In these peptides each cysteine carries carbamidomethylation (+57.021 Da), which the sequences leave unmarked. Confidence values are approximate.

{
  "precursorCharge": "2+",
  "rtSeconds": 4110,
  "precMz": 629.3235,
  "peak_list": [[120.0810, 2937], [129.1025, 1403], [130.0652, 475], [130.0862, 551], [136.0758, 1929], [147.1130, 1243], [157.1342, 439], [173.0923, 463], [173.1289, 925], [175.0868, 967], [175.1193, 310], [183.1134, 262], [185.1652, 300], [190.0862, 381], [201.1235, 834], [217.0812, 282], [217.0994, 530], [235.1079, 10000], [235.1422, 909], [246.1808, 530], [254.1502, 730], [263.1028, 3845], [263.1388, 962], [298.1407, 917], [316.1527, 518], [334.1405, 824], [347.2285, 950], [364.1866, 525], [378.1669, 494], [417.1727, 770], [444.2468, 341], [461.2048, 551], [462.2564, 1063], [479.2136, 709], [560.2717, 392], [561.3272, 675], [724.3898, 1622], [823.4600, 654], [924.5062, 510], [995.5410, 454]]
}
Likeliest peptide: DFATVYVDTVK, probability 99%
Mods: none
Elemental formula: C58H88N12O19
Precursor error: +2.8 ppm
Explained intensity: 88%
Backbone bonds with an ion: 9 of 10
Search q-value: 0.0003
Residues the ladder does not order: D1-F2
Annotation:
  235.1079 a2
  263.1028 b2
  120.0810 imm. F
  136.0758 imm. Y
  724.3898 y6
  129.1025 y1-H2O
  147.1130 y1
  462.2564 y4
  263.1388 internal VY
  347.2285 y3
  173.1289 internal TV-CO
  298.1407 internal VDT-H2O
  235.1422 internal VY-CO
  201.1235 internal TV
  334.1405 b3
  417.1727 b4-H2O
  479.2136 internal YVDT
  561.3272 y5
  823.4600 y7
  130.0862 y1-NH3
  246.1808 y2
  364.1866 internal TVY
  316.1527 internal VDT
  924.5062 y8
  378.1669 internal YVD
  173.0923 internal AT
  995.5410 y9
  444.2468 y4-H2O
  217.0812 internal DT
  183.1134 internal TV-H2O

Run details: Proteins were subjected to digestion with trypsin. The instrument was Q Exactive, and the fragmentation method was HCD.